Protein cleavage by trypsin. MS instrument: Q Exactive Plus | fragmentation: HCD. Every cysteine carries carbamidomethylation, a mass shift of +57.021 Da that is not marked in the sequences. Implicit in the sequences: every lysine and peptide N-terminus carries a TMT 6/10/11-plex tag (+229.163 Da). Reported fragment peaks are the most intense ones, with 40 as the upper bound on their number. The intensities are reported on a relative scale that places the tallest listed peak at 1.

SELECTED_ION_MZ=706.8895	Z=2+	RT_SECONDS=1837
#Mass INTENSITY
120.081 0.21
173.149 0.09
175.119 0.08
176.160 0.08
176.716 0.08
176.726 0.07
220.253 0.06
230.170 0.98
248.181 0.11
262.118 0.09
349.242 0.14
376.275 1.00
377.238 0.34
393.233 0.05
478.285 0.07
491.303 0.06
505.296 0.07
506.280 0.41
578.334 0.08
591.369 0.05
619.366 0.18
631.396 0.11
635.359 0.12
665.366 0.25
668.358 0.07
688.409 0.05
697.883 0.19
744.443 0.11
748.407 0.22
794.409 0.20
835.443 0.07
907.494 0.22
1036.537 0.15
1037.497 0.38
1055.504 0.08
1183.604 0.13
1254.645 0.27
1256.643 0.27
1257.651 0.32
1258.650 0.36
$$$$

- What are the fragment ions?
  - imm. F, 120.081
- intact tag, 230.170
- a(1), 349.242
- y(1), 376.275
- b(1), 377.238
- a(2), 478.285
- y(2), 491.303
- b(2), 506.280
- y(3), 578.334
- a(3), 591.369
- b(3), 619.366
- y(4), 665.366
- p-H2O²⁺, 697.883
- b(4), 748.407
- y(5), 794.409
- b(5), 835.443
- y(6), 907.494
- y(7), 1036.537
- b(7), 1037.497

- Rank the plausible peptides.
  FEIESSDK
Probability: 99%

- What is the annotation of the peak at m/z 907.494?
  The ion y(6) gives the peak at m/z 907.494; it corresponds to the last 6 residues (IESSDK), charge 1+.

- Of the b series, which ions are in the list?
  b1, b2, b3, b4, b5 and b7.